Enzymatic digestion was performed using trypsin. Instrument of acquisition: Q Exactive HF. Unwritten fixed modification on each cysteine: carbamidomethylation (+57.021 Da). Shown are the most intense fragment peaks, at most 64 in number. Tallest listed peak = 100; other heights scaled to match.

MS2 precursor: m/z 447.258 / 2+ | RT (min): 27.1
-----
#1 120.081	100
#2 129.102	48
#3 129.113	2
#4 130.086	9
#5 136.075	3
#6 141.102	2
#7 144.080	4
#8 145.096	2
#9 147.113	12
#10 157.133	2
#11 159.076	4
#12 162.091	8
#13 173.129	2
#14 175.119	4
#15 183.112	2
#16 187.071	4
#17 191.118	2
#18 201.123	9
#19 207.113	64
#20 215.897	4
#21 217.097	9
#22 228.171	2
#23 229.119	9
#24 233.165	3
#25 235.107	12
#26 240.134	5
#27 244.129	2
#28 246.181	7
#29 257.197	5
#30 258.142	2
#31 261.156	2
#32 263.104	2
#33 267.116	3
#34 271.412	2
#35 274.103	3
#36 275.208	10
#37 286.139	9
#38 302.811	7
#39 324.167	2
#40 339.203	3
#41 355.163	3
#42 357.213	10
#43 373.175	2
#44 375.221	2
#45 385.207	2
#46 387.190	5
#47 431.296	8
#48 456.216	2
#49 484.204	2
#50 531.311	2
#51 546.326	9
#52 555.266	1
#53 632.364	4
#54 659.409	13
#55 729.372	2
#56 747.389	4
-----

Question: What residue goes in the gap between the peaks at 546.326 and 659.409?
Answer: Gap: 113.083 | Match: leucine or isoleucine (L/I) | Residue mass: 113.084

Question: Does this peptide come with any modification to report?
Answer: None.

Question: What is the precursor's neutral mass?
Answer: The neutral mass is 892.501 Da, from (m/z − 1.00728) × 2.

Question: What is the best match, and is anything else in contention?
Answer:
1. SFLDGVKK - 0.99

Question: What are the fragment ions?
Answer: 120.08 = immonium F; 129.10 = y1-H2O; 130.09 = y1-NH3; 147.11 = y1; 201.12 = internal LD-CO; 207.11 = a2; 217.10 = b2-H2O; 228.17 = internal VK; 229.12 = internal LD; 235.11 = b2; 257.20 = y2-H2O; 275.21 = y2; 286.14 = internal LDG; 385.21 = internal LDGV; 431.30 = y4; 546.33 = y5; 659.41 = y6